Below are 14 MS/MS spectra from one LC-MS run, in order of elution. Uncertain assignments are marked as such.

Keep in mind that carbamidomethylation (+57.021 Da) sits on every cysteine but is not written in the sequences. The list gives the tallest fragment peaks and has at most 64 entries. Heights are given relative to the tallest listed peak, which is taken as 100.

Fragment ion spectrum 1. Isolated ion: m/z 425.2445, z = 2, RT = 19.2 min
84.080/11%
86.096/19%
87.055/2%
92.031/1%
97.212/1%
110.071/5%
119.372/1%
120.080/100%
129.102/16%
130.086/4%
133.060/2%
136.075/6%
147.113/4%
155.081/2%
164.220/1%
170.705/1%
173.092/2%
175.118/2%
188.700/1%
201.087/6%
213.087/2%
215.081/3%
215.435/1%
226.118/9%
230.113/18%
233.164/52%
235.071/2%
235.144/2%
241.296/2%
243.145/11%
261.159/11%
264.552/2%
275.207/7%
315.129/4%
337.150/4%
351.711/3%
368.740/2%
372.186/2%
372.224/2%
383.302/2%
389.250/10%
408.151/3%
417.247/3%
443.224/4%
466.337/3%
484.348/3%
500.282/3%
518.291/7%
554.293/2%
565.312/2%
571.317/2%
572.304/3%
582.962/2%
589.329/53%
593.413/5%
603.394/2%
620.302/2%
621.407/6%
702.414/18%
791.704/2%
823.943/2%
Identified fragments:
* 147.113 = y1
* 275.207 = y2
* 389.250 = y3
* 518.291 = y4
* 589.329 = y5
* 702.414 = y6
* 351.711 = y6++
* 261.159 = b2
* 129.102 = y1-H2O
* 130.086 = y1-NH3
* 372.224 = y3-NH3
* 500.282 = y4-H2O
* 571.317 = y5-H2O
* 572.304 = y5-NH3
* 443.224 = b4-H2O
* 233.164 = a2
* 173.092 = internal AE-CO
* 201.087 = internal AE
* 243.145 = internal NK
* 315.129 = internal AEN
* 372.186 = internal ENK
* 84.080 = immonium K-NH3
* 86.096 = immonium L/I
* 87.055 = immonium N
* 120.080 = immonium F
Likeliest peptide: FLAENKK
Posterior probability: 0.95
Elemental formula: C39H64N10O11
Residues whose order the peaks leave open: none

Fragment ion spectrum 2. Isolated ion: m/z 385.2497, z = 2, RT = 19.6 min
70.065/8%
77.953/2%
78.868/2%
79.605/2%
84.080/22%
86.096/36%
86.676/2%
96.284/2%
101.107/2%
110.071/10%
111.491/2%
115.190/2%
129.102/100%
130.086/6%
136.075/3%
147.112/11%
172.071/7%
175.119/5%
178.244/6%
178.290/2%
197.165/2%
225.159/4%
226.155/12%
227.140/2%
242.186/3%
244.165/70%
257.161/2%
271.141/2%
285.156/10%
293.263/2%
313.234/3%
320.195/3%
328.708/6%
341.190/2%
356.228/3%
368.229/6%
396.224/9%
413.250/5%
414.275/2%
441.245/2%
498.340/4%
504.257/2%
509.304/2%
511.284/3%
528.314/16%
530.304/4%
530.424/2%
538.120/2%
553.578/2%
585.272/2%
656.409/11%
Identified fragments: nothing assigned
Likeliest peptide: no confident match

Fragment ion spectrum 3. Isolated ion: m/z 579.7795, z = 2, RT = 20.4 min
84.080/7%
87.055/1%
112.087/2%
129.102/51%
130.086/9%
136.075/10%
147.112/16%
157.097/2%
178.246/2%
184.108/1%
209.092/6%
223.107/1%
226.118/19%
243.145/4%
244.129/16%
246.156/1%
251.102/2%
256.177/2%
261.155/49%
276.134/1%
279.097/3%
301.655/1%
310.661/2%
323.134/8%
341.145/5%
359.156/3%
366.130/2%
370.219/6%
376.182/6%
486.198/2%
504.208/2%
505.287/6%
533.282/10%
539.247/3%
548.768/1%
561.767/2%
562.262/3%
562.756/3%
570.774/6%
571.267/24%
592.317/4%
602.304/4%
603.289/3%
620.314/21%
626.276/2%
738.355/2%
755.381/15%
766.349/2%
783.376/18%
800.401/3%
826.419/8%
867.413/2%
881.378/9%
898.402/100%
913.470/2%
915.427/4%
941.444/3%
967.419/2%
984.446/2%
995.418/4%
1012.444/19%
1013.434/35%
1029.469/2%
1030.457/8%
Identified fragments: nothing assigned
Likeliest peptide: unidentified

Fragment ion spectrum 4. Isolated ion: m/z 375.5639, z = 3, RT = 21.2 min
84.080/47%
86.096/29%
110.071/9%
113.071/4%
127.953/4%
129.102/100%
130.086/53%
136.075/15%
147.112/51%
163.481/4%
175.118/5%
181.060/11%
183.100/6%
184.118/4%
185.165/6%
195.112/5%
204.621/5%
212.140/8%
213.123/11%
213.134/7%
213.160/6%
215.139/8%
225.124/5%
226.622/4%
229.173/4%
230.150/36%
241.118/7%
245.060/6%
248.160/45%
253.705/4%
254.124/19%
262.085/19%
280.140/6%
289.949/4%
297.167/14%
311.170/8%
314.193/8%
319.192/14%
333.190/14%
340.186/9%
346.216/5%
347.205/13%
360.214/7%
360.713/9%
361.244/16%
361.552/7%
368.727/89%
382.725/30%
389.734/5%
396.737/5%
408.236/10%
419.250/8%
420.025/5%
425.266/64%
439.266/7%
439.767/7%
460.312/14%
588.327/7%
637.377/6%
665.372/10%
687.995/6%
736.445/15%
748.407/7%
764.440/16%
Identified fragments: nothing assigned
Likeliest peptide: no confident match

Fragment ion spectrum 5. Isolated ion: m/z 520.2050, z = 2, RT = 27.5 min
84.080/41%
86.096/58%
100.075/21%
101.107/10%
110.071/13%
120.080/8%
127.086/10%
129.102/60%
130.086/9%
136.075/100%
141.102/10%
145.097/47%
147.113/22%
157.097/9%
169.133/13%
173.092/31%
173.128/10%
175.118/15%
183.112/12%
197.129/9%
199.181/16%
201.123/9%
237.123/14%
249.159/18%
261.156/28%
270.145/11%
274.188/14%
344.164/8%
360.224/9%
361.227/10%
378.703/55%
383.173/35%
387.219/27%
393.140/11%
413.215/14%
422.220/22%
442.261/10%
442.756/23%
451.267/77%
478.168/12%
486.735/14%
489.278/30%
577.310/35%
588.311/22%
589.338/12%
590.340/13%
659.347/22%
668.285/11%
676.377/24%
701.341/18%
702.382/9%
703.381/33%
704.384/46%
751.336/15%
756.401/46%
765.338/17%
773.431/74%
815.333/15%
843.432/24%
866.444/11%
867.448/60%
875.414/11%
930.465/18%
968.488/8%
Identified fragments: nothing assigned
Likeliest peptide: unassigned

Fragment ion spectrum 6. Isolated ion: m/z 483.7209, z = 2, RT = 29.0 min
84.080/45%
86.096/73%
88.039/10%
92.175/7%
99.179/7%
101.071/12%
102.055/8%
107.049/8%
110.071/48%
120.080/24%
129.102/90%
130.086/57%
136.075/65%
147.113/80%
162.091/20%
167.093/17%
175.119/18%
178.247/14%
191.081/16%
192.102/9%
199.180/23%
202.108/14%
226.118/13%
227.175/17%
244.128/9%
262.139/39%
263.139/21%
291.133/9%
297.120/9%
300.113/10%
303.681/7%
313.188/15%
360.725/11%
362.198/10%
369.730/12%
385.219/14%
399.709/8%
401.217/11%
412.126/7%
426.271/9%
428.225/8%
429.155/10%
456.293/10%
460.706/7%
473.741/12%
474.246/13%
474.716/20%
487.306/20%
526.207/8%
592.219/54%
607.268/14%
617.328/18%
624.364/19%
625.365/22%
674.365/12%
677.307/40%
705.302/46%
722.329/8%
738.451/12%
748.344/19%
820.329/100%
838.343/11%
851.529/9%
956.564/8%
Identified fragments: nothing assigned
Likeliest peptide: unidentified

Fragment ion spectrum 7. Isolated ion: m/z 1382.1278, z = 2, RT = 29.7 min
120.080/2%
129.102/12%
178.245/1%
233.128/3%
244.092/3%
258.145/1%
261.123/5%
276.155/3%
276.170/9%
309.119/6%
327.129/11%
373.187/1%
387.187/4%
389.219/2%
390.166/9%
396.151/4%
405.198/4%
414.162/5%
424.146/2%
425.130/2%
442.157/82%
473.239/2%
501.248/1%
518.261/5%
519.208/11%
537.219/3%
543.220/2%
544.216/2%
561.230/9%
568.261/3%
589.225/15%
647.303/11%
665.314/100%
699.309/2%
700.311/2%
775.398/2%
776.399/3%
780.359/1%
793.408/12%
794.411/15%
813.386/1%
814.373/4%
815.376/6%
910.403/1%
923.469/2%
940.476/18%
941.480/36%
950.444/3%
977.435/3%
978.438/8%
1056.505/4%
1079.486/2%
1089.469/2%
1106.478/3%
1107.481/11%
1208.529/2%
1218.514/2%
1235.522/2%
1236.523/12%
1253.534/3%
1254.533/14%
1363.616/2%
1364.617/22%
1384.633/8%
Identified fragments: nothing assigned
Likeliest peptide: no peptide assigned

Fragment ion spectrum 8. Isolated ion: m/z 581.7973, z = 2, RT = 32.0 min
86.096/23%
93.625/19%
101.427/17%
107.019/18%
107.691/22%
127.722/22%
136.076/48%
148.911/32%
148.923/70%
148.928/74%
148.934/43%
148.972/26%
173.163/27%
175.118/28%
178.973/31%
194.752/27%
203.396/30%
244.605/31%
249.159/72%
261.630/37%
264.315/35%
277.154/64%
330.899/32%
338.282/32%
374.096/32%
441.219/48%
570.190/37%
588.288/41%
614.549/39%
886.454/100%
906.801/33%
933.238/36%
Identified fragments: nothing assigned
Likeliest peptide: no reliable match

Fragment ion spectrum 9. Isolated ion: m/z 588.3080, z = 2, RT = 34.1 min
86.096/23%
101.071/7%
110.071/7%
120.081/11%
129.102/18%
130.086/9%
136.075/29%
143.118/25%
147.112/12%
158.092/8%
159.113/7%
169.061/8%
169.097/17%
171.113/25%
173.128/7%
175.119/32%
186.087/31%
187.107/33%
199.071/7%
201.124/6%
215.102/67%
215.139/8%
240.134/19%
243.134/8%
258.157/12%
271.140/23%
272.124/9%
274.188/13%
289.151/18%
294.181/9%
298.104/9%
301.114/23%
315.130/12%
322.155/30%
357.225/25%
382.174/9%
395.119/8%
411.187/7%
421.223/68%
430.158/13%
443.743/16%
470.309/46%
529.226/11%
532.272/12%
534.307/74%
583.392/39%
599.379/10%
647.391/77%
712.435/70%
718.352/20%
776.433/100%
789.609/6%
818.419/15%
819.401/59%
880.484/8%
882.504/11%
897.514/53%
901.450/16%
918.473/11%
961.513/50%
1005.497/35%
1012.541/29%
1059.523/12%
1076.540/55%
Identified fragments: nothing assigned
Likeliest peptide: not identified

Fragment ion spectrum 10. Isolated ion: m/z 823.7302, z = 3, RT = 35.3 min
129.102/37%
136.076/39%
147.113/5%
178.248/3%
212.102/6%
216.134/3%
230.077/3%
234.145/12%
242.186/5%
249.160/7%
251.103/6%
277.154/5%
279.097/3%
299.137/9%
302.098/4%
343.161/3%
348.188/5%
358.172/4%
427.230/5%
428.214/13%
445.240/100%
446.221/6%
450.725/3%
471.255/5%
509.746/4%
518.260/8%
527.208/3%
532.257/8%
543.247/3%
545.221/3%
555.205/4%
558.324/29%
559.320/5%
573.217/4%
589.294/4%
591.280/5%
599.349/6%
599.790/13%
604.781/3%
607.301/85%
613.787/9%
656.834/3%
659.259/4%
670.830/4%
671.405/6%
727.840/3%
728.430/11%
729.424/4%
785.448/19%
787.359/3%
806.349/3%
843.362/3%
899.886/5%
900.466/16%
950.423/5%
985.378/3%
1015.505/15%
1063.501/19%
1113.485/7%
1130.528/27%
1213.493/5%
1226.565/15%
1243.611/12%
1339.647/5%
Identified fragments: nothing assigned
Likeliest peptide: unknown

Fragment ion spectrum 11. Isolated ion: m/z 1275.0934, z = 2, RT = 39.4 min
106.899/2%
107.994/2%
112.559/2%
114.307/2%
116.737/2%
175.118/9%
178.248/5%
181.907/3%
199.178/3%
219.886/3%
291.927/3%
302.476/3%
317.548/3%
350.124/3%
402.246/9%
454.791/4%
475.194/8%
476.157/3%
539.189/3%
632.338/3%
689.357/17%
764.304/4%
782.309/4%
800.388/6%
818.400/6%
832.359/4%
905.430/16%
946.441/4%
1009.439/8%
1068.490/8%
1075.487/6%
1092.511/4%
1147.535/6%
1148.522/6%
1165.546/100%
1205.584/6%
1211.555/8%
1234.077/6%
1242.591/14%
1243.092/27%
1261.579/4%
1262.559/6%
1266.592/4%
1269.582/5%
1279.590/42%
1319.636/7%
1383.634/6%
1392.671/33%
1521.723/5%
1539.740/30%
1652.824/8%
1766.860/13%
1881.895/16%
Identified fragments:
* 175.118 = y1
* 402.246 = y3
* 632.338 = y5
* 689.357 = y6
* 818.400 = y7
* 905.430 = y8
* 1068.490 = y9
* 1165.546 = y10
* 1279.590 = y11
* 1392.671 = y12
* 1539.740 = y13
* 1652.824 = y14
* 1766.860 = y15
* 1881.895 = y16
* 539.189 = b5
* 782.309 = b7
* 1009.439 = b9
* 1269.582 = b11
* 1383.634 = b12
* 800.388 = y7-H2O
* 1147.535 = y10-H2O
* 1148.522 = y10-NH3
* 1261.579 = y11-H2O
* 1262.559 = y11-NH3
* 1521.723 = y13-H2O
* 475.194 = b5-CH4SO
* 764.304 = b7-H2O
* 832.359 = b8-CH4SO
* 1092.511 = b10-CH4SO
* 1205.584 = b11-CH4SO
* 1319.636 = b12-CH4SO
* 1242.591 = prec-CH4SO++
* 1243.092 = prec-CH4SO++ M+1
Likeliest peptide: YGGNM[Oxidation]KDNLFLNPYSEGTENIR isolated at M+1
Posterior probability: 0.90
Elemental formula: C110H166N30O38S
Residues whose order the peaks leave open: Y1-M5, T18-E19, N20-I21

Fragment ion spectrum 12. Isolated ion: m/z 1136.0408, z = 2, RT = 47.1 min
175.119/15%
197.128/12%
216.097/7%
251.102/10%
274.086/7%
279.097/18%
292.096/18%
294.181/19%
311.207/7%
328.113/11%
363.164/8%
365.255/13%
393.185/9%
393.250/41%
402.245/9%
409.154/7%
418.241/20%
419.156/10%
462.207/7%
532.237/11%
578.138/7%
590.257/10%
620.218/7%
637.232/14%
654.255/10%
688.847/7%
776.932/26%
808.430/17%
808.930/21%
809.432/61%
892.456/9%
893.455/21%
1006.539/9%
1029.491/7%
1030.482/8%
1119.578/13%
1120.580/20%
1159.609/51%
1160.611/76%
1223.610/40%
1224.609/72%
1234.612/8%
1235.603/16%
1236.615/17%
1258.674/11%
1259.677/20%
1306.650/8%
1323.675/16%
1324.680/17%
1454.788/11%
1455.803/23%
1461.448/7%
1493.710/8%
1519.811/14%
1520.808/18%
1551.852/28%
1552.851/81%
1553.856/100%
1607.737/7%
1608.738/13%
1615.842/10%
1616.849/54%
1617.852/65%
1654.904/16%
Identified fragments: nothing assigned
Likeliest peptide: no confident match
A peptide near this m/z would explain some peaks: GSM[Oxidation]FNTPPVVPIYTAM[Oxidation]ENLR (2+), giving y1 175.119, b3 292.096, y3 402.245, b6 654.255, y10 1223.610, y14 1615.842

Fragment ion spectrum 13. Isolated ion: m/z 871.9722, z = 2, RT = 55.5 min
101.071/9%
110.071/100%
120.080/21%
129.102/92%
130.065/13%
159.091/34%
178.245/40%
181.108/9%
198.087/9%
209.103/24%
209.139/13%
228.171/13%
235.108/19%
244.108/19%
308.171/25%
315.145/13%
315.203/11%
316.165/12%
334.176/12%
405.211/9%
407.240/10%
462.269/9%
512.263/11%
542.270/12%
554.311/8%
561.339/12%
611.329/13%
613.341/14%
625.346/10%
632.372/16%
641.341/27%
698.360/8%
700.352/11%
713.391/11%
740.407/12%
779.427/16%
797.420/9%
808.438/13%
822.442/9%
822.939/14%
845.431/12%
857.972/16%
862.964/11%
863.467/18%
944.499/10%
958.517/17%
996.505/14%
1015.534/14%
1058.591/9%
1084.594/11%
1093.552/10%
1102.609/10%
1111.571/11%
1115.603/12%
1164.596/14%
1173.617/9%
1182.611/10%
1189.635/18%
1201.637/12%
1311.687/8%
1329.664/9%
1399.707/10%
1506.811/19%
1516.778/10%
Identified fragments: nothing assigned
Likeliest peptide: no reliable match

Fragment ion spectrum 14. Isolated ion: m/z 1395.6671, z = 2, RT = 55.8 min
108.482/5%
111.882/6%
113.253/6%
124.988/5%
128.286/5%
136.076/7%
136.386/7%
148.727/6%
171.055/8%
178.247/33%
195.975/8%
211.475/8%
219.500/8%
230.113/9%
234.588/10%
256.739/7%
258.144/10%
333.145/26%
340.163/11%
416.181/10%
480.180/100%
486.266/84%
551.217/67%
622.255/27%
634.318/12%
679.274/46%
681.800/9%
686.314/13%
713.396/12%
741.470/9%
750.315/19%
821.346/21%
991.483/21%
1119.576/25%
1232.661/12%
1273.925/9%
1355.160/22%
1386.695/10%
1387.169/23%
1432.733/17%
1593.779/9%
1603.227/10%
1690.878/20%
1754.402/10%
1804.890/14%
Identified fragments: nothing assigned
Likeliest peptide: no confident match

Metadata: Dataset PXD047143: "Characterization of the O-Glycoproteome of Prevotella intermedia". The sample comes from Prevotella intermedia ATCC 25611 = DSM 20706. Experimental condition: strain: ATCC 25611. Proteins were digested with trypsin. Measured on Orbitrap Fusion Lumos.